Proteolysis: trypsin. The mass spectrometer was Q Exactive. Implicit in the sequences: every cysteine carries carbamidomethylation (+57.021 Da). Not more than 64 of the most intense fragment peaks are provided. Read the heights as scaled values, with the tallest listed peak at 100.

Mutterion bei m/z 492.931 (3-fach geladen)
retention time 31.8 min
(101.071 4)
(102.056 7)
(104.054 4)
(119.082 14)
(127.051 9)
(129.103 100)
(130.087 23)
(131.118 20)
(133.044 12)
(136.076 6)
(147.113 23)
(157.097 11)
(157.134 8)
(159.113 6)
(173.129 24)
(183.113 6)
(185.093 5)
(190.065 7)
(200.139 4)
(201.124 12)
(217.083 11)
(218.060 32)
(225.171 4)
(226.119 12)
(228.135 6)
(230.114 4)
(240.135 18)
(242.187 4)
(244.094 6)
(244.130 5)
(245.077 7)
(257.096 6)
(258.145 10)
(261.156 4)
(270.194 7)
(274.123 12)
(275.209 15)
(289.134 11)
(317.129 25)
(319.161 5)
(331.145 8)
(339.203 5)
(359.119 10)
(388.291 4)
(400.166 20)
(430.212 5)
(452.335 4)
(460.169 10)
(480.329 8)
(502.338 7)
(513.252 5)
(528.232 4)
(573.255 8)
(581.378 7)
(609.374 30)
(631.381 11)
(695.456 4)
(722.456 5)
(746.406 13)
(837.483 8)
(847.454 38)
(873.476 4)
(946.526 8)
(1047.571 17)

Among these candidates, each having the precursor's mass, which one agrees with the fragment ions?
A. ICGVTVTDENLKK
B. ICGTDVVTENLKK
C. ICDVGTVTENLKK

A: ICGVTVTDENLKK. Matched ions (b and y): 12 for A, 7 for B and 6 for C.

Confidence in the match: almost certain, 99%
Marked peaks: y1 +K = 147.113 | y2 +K = 275.209 | y3 +L = 388.291 | y4 +N = 502.338 | y5 +E = 631.381 | y6 +D = 746.406 | y7 +T = 847.454 | y8 +V = 946.526 | y9 +T = 1047.571 | b2 +IC = 274.123 | b3 +G = 331.145 | b4 +V = 430.212 | y1-H2O = 129.103 | y1-NH3 = 130.087 | b5-H2O = 513.252 | int. GVT-H2O = 240.135 | int. GVT = 258.145 | int. CGV = 317.129 | int. DEN = 359.119 | int. TDEN = 460.169 | imm E = 102.056 | imm C(cam) = 133.044